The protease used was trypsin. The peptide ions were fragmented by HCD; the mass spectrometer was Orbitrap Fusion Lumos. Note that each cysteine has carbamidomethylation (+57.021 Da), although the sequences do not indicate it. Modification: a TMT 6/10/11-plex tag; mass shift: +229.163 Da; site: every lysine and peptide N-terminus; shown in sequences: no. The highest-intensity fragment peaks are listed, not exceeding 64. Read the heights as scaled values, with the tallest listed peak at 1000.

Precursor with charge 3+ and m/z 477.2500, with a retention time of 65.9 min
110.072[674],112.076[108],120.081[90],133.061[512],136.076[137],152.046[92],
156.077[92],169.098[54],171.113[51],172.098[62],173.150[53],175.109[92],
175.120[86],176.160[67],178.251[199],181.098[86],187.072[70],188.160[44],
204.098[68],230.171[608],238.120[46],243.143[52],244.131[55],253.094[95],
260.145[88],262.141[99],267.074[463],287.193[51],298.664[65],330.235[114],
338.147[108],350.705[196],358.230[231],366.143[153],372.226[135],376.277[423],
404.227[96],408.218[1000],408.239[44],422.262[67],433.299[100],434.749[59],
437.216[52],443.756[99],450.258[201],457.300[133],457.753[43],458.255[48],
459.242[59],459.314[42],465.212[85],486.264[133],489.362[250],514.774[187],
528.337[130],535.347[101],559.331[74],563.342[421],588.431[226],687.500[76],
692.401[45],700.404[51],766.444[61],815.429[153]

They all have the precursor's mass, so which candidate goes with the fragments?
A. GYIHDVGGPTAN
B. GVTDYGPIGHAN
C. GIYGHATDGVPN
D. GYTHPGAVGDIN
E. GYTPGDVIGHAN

Chosen: A (GYIHDVGGPTAN). The matched b and y ions number 12 for A, 3 for B, 3 for C, 3 for D and 4 for E.

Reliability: 0.99
Labelled peaks: b5^2+ (408.218), immonium H (110.072), cleaved tag (230.171), y1 (133.061), b3 (563.342), b2 (450.258), b4^2+ (350.705), b8^2+ (514.774), b5 (815.429), immonium Y (136.076), b7^2+ (486.264), a3 (535.347), internal HD (253.094), y2-NH3 (187.072), y2 (204.098), a2 (422.262), b1 (287.193), b4 (700.404), b6^2+ M+1 (458.255), b6^2+ (457.753)